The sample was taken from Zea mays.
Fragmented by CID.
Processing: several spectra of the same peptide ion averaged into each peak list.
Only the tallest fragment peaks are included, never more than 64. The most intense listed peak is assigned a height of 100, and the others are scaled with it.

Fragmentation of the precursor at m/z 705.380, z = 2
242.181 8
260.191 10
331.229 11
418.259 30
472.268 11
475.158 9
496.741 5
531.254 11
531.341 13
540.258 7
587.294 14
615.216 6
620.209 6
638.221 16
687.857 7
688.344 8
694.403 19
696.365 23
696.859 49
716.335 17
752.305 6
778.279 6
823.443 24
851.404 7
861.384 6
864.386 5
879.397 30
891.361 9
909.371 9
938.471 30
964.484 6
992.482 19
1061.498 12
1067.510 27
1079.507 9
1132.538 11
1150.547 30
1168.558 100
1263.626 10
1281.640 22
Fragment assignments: b2 (242.181), y2 (260.191), y3 (331.229), y4 (418.259), b4 (472.268), int(TEDE) (475.158), b8++ (496.741), b9-H2O++ (531.254), y5 (531.341), b9++ (540.258), b5 (587.294), a6 (688.344), y6 (694.403), prec-H2O++ (696.365), prec-NH3++ (696.859), b6 (716.335), y7 (823.443), a7 (851.404), b7-H2O (861.384), b7 (879.397), y8 (938.471), a8 (964.484), b8 (992.482), b9-H2O (1061.498), y9 (1067.510), b9 (1079.507), b10-H2O (1132.538), b10 (1150.547), y10 (1168.558), b11 (1263.626), y11 (1281.640)
Best candidate: KITEDEYISAIK [99%]
Mods: none
Elemental formula: C63H104N14O22
Calculated mass: 1408.7450 Da
Share of listed intensity explained: 89%
Order not shown by the fragments: none